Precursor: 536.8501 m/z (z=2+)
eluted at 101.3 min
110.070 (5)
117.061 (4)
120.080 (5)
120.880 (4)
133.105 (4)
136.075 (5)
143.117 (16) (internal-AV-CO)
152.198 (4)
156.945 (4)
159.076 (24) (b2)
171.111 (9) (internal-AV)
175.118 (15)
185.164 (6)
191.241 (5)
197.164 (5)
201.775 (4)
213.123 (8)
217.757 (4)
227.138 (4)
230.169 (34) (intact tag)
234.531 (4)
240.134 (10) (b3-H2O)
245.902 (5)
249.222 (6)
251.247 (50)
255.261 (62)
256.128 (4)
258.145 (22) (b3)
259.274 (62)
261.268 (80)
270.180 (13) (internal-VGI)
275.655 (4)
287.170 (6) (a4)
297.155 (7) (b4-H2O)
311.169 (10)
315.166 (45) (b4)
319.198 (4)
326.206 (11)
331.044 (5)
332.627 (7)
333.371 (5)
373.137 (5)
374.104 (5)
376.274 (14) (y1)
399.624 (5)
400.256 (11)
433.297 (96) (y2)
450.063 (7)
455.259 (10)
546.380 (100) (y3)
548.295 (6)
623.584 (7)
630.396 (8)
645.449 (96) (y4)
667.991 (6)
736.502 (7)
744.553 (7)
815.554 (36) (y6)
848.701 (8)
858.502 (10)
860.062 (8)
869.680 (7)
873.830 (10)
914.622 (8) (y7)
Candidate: SAVGIVIGK(tmt)
Estimated confidence: confident
PTMs: a TMT 6/10/11-plex tag on K9; Chemical formula: C46[13C]4H90N11[15N]O13; Mass error: +0.2 ppm; Explained intensity: 50%; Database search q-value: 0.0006; From protein: Far upstream element-binding protein (MGAL_10B027877, A0A8B6FWW3); Organism: Mytilus galloprovincialis; Neutral mass: 1071.686 Da

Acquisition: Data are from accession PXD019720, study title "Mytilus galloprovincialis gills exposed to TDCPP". The sample was obtained from Mytilus galloprovincialis. Recorded for this sample: run type: fraction series; material: gills; mixed conditions: control, solvent control (acetone) and TDCPP 10 µg/L at 7 and 28 days; extract: high pH reversed-phase peptide fraction; fraction: fraction 5. The digest was prepared with trypsin. The measurements were made on LTQ Orbitrap Elite.